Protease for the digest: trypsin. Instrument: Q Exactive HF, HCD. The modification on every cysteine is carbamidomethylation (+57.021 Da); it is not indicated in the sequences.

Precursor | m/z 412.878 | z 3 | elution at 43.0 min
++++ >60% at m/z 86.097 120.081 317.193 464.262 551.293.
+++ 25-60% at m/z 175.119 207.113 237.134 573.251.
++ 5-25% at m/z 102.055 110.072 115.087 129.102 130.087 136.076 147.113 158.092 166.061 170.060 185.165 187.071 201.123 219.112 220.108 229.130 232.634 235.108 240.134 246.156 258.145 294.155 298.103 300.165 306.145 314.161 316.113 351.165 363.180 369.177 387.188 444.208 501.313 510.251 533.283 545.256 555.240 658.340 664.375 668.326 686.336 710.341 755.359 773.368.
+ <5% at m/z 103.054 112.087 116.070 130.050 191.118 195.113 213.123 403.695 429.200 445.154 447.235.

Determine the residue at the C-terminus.
Arginine, symbol R.

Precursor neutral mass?
The expression (m/z − 1.00728) × 3 evaluates to 1235.612 Da.

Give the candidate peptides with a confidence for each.
KEEGELSFAAR 0.99

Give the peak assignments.
imm L/I: 86.10
imm E: 102.06
imm R-NH3: 112.09
imm F: 120.08
y1-NH3: 158.09
y1: 175.12
internal EG: 187.07
internal FA-CO: 191.12
internal LS: 201.12
internal SF-CO: 207.11
internal FA: 219.11
y2-NH3: 229.13
y4++: 232.63
internal SF: 235.11
b2-H2O: 240.13
y2: 246.16
b2: 258.15
internal EEG-H2O: 298.10
y3-NH3: 300.17
internal SFA: 306.15
internal EEG: 316.11
y3: 317.19
b3-H2O: 369.18
b3: 387.19
internal EGEL: 429.20
b4: 444.21
internal EEGE: 445.15
y4-NH3: 447.24
y4: 464.26
y5-H2O: 533.28
a5: 545.26
y5: 551.29
b5-H2O: 555.24
b5: 573.25
a6: 658.34
y6: 664.38
b6-H2O: 668.33
b6: 686.34
b7-H2O: 755.36
b7: 773.37

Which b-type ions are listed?
b2, b3, b4, b5, b6 and b7.